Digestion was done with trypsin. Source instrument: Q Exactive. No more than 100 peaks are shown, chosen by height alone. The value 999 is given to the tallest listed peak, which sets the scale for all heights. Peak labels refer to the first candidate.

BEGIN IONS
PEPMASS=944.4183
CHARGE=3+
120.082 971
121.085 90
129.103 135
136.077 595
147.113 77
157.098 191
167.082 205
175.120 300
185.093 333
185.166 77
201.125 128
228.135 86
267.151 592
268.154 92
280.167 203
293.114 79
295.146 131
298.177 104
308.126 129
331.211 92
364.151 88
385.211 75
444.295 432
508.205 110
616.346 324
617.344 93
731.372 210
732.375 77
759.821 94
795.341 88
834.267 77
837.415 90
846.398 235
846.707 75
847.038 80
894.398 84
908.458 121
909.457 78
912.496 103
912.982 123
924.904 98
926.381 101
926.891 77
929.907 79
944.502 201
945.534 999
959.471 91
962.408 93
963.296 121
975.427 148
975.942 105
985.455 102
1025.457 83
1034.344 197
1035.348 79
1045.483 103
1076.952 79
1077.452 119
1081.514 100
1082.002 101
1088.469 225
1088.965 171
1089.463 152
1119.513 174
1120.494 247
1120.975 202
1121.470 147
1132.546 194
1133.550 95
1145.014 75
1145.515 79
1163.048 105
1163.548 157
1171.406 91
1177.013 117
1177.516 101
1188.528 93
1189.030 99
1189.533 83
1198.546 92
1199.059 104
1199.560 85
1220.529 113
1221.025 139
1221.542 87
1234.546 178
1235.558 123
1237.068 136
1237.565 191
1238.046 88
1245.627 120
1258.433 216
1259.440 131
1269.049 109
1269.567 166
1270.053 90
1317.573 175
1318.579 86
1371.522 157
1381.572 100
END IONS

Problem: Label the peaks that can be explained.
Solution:
ion	m/z
Imm-F	120.082
Imm-F isotope	121.085
y1	175.120
a2	267.151
a2 isotope	268.154
y5++	280.167
b2	295.146
PSL internal	298.177
y3	331.211
PSLS internal	385.211
y4	444.295
y6	616.346
y6 isotope	617.344
y7	731.372
y7 isotope	732.375
y13++	759.821
y14++	795.341
y8	846.398
y16++	926.381
y16++ isotope	926.891
y9	959.471
y19++	1076.952
y19++ isotope	1077.452
y10	1119.513
y21-CH4SO++	1145.014
y21-CH4SO++ isotope	1145.515
y21++	1177.013
y21++ isotope	1177.516
y22-CH4SO++	1188.528
y22-CH4SO++ isotope	1189.030
y22-CH4SO++ 2nd isotope	1189.533
y22++	1220.529
y22++ isotope	1221.025
y11	1234.546
y11 isotope	1235.558
y23++	1269.049
y12-CH4SO	1317.573
y12-CH4SO isotope	1318.579
y12	1381.572

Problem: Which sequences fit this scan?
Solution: FFPSLSTEAFDAHM(+15.99)DC(+57.02)IDDGDLGVR
ID confidence: almost certain

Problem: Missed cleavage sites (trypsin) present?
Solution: No site was missed.

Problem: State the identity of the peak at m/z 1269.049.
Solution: m/z: 1269.049 | Ion: y23++ | Description: the last 23 residues (PSLSTEAFDAHMDCIDDGDLGVR), charge 2+